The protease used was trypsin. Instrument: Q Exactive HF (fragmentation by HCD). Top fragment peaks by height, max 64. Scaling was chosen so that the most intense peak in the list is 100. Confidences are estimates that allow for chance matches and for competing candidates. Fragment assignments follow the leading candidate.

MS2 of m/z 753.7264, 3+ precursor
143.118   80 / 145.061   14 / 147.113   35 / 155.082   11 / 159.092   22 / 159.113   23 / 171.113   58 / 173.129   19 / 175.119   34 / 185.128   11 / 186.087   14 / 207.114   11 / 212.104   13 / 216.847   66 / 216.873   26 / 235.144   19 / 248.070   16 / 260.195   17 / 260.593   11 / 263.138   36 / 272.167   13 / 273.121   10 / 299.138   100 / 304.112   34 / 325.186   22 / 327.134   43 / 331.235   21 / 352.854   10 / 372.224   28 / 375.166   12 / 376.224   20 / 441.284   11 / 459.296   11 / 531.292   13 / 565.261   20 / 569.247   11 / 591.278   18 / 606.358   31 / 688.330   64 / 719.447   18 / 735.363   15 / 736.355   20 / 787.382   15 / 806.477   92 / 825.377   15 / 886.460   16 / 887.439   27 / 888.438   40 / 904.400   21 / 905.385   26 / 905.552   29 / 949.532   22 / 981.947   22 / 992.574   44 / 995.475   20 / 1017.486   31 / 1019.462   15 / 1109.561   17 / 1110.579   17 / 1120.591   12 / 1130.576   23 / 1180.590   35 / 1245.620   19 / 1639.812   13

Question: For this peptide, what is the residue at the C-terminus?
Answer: The residue is lysine (K).

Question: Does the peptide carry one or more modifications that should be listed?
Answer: None.

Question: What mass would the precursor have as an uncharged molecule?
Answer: 2258.157 Da, from (m/z − 1.00728) × 3.

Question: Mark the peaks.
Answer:
  143.118 a2
  147.113 y1
  171.113 b2
  260.195 y2
  273.121 internal SGQ
  331.235 y3
  441.284 y4-H2O
  459.296 y4
  606.358 y5
  719.447 y6
  735.363 b7
  806.477 y7
  905.552 y8
  992.574 y9
  995.475 b9
  1639.812 y15

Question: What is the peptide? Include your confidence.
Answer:
1. AVTGYKDPYSGQSVSLFQALK [99%]

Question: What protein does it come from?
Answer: Plectin (PLEC, A0A3Q1MRS3), residues 3266 to 3286.

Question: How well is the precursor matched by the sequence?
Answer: Error -0.4 ppm vs. calculated m/z 753.7267.